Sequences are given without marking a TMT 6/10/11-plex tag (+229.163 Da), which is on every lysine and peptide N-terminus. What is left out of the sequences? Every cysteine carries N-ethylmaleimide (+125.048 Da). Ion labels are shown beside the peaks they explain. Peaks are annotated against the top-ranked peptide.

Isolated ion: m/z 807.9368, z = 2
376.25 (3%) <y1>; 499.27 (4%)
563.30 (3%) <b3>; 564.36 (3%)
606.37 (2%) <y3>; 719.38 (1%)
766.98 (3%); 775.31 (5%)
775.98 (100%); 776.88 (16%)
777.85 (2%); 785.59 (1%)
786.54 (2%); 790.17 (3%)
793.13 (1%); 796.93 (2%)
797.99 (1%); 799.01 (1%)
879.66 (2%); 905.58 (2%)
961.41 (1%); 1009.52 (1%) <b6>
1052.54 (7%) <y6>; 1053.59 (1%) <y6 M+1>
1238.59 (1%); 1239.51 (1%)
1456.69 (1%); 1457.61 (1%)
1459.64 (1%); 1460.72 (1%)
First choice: M(+15.99)ADFWLTEK (confidence 0.90)
PTMs: oxidation on M1; Theoretical neutral mass: 1613.8529 Da; Error: +3.8 ppm; Matched intensity: 10%; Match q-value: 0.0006; Protein match: Large ribosomal subunit protein bL17m (Mrpl17, Q9D8P4); Position in protein: 75-83; Taxon: Mus musculus

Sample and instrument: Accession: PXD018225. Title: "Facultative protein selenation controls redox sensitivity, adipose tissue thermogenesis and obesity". The sample derives from Mus musculus. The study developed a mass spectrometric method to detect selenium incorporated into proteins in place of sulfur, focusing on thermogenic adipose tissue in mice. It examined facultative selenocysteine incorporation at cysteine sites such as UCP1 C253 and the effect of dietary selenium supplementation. Proteins were cut into peptides with trypsin. Precursors were fragmented using CID; instrument: LTQ Orbitrap Velos. Fragment masses are of low resolution, good to about 0.5 m/z.